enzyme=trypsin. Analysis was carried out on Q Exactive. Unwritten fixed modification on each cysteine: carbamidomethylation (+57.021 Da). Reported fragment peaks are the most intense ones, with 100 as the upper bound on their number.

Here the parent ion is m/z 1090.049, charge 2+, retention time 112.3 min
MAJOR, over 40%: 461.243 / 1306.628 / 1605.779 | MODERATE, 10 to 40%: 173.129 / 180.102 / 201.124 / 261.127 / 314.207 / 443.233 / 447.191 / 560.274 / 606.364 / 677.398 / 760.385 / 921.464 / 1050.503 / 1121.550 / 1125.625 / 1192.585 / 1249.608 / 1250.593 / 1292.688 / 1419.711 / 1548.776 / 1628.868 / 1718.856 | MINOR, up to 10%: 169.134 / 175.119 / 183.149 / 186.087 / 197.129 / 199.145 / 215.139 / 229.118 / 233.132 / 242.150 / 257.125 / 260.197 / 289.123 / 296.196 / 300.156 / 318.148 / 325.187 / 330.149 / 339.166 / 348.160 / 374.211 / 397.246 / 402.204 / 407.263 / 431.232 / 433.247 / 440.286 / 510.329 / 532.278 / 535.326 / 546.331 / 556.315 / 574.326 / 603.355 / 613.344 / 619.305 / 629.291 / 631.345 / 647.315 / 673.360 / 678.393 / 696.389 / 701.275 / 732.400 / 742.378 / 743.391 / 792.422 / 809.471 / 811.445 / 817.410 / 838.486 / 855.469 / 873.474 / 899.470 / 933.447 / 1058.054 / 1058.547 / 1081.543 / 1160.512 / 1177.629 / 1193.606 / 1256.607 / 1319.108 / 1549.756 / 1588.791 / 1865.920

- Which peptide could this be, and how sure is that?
  * SIIM(ox)IGEIGGAAEEDAAQFLK (confidence 99%)

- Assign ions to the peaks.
  173.13 is a_2, 186.09 is int. GGA, 201.12 is b_2, 233.13 is int. IM(ox)-28, 257.13 is int. GGAA, 260.20 is y_2, 261.13 is int. IM(ox), 296.20 is b_3-18, 300.16 is int. IGE, 314.21 is b_3, 318.15 is int. M(ox)IG, 374.21 is int. IIM(ox), 397.25 is b_4-64, 407.26 is y_3, 431.23 is int. IM(ox)IG, 433.25 is a_4, 443.23 is b_4-18, 447.19 is int. M(ox)IGE, 461.24 is b_4, 510.33 is b_5-64, 535.33 is y_4, 546.33 is a_5, 556.32 is b_5-18, 574.33 is b_5, 603.36 is a_6, 606.36 is y_5, 613.34 is b_6-18, 631.35 is b_6, 677.40 is y_6, 696.39 is b_7-64, 732.40 is a_7, 742.38 is b_7-18, 760.39 is b_7, 792.42 is y_7, 809.47 is b_8-64, 855.47 is b_8-18, 873.47 is b_8, 921.46 is y_8, 933.45 is y_18^2+, 1050.50 is y_9, 1058.05 is prec-64^2+, 1058.55 is b_11, 1081.54 is prec-17^2+, 1121.55 is y_10, 1192.59 is y_11, 1249.61 is y_12, 1306.63 is y_13, 1419.71 is y_14, 1548.78 is y_15, 1605.78 is y_16, 1718.86 is y_17, 1865.92 is y_18

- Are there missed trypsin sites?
  No, none.

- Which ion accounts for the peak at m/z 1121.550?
  The identity of the m/z 1121.550 peak is y_10: the last 10 residues (AEEDAAQFLK), charge 1+.